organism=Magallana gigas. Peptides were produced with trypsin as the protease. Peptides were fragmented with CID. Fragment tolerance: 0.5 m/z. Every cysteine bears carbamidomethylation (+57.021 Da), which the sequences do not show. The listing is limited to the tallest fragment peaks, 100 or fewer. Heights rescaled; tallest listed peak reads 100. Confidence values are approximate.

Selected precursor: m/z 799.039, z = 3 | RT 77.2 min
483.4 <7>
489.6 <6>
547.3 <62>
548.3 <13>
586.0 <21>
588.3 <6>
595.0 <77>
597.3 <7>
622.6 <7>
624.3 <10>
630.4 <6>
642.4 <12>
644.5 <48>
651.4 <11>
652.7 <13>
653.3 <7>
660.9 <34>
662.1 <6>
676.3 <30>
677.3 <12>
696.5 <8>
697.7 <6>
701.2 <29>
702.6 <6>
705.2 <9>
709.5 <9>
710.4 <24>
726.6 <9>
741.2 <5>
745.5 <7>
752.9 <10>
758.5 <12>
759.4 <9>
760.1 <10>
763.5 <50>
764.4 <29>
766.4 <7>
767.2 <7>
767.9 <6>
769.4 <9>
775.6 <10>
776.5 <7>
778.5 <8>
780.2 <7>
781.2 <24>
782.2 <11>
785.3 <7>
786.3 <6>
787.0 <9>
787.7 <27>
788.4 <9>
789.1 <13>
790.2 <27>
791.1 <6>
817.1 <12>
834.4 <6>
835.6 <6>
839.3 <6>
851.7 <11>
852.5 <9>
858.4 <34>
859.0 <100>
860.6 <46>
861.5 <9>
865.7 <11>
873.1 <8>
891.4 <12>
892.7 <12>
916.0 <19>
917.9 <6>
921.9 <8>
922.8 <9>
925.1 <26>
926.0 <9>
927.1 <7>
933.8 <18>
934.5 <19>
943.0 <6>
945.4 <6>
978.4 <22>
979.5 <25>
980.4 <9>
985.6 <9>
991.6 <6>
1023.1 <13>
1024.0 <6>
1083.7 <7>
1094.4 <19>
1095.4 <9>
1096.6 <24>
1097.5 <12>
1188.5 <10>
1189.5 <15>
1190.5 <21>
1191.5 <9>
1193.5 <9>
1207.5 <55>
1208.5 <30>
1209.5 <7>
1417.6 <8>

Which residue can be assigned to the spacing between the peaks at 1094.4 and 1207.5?
Delta = 113.1; match: leucine or isoleucine (L/I) (residue mass 113.1).

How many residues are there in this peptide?
Length: 22 residues.

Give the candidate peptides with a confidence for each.
YTASNNDNVDLPLSQSEPVM[Oxidation]GK
ID confidence: confident, 99%
Close rivals: nothing close

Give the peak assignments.
547.3 is y5; 548.3 is y5 M+1; 595.0 is y11^2; 651.4 is y12^2; 676.3 is y6; 677.3 is y6 M+1; 709.5 is b13^2; 752.9 is b14^2; 758.5 is y14^2; 763.5 is y7; 764.4 is y7 M+1; 766.4 is b7; 817.1 is b15^2; 860.6 is b16^2; 873.1 is y16^2; 891.4 is y8; 916.0 is b17-H2O^2; 925.1 is b17^2; 978.4 is y9; 979.5 is b9; 980.4 is b9 M+1; 1023.1 is b19^2; 1094.4 is b10; 1095.4 is b10 M+1; 1096.6 is b20^2; 1188.5 is y11; 1189.5 is b11-H2O; 1207.5 is b11; 1208.5 is b11 M+1; 1417.6 is b13

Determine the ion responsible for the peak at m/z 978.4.
Ion y9 is the peak at m/z 978.4: the last 9 residues (SQSEPVMGK), charge 1+.

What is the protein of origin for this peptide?
Fibropellin-1 (A0A8W8JHD7), residues 403 to 424.

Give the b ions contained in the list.
b7, b9, b10, b11, b13, b14, b15, b16, b17, b19 and b20.

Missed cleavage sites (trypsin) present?
Zero.